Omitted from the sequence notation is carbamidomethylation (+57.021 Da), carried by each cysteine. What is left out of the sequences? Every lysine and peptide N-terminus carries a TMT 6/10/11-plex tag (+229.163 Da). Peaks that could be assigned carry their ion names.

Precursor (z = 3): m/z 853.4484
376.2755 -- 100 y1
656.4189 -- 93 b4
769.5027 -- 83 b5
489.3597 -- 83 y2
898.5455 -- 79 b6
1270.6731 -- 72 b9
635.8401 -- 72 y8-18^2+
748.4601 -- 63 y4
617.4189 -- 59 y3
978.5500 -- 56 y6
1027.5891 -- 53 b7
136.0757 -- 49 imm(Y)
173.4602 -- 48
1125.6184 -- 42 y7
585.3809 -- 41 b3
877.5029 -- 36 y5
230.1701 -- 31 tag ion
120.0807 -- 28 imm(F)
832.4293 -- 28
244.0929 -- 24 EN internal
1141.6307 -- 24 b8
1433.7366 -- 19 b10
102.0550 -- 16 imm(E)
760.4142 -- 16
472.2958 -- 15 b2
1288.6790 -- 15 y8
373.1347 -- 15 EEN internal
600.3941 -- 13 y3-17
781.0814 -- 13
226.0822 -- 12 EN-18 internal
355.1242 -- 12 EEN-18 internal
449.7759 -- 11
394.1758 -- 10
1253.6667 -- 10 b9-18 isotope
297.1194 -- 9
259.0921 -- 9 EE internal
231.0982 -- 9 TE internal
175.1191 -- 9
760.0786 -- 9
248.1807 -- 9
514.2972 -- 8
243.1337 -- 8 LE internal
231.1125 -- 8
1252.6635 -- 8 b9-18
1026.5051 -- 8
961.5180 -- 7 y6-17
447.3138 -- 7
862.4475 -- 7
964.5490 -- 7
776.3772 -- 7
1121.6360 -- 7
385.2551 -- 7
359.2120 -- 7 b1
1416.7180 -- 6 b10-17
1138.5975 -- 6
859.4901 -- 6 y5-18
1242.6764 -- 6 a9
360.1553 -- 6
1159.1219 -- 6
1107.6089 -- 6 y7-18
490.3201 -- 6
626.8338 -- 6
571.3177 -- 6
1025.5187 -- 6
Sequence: ELLALEENEYFTEMQLK
ID confidence: highly likely
Lower-ranked matches: none found
Molecular formula: C110[13C]8H186N22[15N]2O36S
Monoisotopic mass: 2557.3391 Da
Bonds covered: 16 of 16
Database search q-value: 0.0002
Protein's organism: Homo sapiens
Order not shown by the fragments: none

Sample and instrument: This sample is of Homo sapiens origin. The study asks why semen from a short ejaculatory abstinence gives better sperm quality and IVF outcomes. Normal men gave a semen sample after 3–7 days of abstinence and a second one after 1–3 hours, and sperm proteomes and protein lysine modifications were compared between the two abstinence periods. Conditions of this sample: material: sperm from semen; clinical group: normal. Peptides were produced with trypsin as the protease. Spectra from Orbitrap Fusion, fragmentation method HCD.